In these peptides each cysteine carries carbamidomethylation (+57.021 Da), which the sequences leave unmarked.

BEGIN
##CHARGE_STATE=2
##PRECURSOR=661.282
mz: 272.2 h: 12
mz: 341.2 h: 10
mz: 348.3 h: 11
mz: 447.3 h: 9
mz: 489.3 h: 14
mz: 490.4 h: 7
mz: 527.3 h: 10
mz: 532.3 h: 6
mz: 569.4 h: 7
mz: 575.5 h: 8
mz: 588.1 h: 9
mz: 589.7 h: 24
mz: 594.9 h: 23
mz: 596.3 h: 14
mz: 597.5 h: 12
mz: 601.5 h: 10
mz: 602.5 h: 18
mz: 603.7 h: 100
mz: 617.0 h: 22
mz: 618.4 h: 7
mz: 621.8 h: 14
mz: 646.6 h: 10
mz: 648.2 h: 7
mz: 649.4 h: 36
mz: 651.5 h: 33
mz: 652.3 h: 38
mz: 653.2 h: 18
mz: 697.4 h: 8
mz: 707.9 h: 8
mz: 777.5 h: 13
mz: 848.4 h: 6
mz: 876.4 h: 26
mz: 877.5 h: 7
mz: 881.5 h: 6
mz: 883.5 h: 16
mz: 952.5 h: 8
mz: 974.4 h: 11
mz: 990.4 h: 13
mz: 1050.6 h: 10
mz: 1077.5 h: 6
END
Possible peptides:
1. RDS(ph)WSYVNSK (98%)
PTMs: phosphorylation on S3; Molecular formula: C54H81N16O21P; Measured neutral mass: 1320.549 Da
Identified fragments: b(2)+ = 272.2; b(3)-H3PO4+ = 341.2; y(3)+ = 348.3; y(4)+ = 447.3; b(4)-H3PO4+ = 527.3; p-H2O++ = 652.3; y(6)+ = 697.4; b(6)-H3PO4+ = 777.5; b(7)-H3PO4+ = 876.4; b(7)-H3PO4+ iso1 = 877.5; y(7)+ = 883.5; y(8)-H3PO4+ = 952.5; b(7)+ = 974.4; b(8)-H3PO4+ = 990.4; y(8)+ = 1050.6; b(9)-H3PO4+ = 1077.5

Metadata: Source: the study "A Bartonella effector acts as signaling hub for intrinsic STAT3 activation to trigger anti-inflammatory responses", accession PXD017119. The sample analysed here came from Mus musculus. The instrument was LTQ Orbitrap Elite. Low-resolution MS/MS; allow 0.5 m/z on fragment masses.